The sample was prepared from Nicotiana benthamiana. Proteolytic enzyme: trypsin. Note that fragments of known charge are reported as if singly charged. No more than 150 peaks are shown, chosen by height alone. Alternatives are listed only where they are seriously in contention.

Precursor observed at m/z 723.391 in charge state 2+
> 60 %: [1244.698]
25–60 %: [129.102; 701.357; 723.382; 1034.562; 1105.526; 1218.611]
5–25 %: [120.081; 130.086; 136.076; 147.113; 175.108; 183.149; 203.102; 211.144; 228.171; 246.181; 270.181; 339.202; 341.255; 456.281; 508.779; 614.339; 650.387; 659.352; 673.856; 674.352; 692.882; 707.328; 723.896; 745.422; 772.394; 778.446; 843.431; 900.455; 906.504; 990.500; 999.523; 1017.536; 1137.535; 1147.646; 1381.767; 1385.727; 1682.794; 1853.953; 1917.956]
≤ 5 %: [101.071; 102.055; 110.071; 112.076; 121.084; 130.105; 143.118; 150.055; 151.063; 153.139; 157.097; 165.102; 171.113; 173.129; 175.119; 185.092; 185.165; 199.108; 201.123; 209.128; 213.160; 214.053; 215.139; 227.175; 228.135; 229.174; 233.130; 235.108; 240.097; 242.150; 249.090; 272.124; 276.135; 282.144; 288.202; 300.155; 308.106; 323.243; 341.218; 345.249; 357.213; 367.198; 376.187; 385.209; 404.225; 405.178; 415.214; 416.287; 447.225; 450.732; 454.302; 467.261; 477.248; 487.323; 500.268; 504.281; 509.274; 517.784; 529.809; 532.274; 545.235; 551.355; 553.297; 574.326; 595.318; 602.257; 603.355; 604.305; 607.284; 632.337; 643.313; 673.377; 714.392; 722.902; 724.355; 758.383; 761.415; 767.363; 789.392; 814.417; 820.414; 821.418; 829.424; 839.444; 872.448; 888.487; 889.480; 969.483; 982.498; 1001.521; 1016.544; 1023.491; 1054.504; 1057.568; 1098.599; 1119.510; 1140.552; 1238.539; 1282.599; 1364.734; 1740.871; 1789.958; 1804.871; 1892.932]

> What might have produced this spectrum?
VKLDFAAPAEAGTR
Confidence: 99%
Could also be: none found

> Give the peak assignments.
175.119 y1; 404.225 y4; 604.305 y6; 701.357 y7; 772.394 y8; 843.431 y9; 990.500 y10; 1105.526 y11; 1218.611 y12; 673.856 y13 2+; 228.171 b2; 341.255 b3; 456.281 b4; 603.355 b5; 745.422 b7; 211.144 b2-NH3; 323.243 b3-H2O; 714.392 precursor-H2O 2+; 272.124 int(AEA); 357.213 int(KLD); 376.187 int(LDF); 405.178 int(DFAA); 447.225 int(LDFA); 504.281 int(KLDF); 102.055 Imm-E; 120.081 Imm-F; 121.084 Imm-F 13C; 229.174 b2 13C; 674.352 y13 2+ 13C

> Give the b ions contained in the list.
b2, b3, b4, b5 and b7.